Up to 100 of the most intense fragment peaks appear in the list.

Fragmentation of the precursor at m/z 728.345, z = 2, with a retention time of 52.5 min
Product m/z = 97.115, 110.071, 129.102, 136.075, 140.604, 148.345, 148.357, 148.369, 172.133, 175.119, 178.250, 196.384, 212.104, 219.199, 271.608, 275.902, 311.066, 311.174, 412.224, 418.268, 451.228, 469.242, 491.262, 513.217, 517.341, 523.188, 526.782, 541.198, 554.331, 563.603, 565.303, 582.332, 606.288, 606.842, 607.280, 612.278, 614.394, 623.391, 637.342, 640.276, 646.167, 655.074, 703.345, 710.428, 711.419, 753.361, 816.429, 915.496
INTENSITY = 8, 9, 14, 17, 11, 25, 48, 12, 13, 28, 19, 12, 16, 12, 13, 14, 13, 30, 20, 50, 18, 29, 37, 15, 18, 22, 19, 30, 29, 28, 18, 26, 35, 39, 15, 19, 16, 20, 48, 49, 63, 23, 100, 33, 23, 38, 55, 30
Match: SNDSHVLPN[Deamidated]GGTTR
Chance of being right: 0.99
Calculated mass: 1454.6750 Da
Measured neutral mass: 1454.675 Da
Residues whose order the peaks leave open: S1-S4, G10-T13
Assigned peaks: imm H = 110.071, y1 = 175.119, y5 = 491.262, b5-H2O = 523.188, y10²⁺ = 526.782, b5 = 541.198, y6 = 606.288, a6 = 612.278, b6 = 640.276, y7 = 703.345, b7 = 753.361, y8 = 816.429, y9 = 915.496

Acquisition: Recorded for this sample: organism: Saccharomyces cerevisiae. Peptides were produced with trypsin as the protease. The experiment used HCD for fragmentation.